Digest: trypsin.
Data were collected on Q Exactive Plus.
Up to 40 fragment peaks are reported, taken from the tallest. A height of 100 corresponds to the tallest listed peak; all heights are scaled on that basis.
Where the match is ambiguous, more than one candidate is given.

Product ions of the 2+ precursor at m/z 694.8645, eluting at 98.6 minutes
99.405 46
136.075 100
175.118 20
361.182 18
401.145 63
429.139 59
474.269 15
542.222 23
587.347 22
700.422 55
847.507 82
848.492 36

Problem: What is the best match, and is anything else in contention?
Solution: WSHMFLLIDAR
Posterior probability: 90%

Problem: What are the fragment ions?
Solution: y7 (847.507), y6 (700.422), b4 (542.222), y5 (587.347), y1 (175.118), y3 (361.182), y4 (474.269)

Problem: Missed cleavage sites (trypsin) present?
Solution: No missed sites.

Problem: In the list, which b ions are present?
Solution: b4.

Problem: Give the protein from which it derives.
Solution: Vav guanine nucleotide exchange factor 1 L homeolog (vav1.L, Q6DCX0), residues 469 to 479; the same sequence is also encoded elsewhere (other genes: 2).

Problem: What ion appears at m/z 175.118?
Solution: Ion y1 is the peak at m/z 175.118: the last residue (R), charge 1+.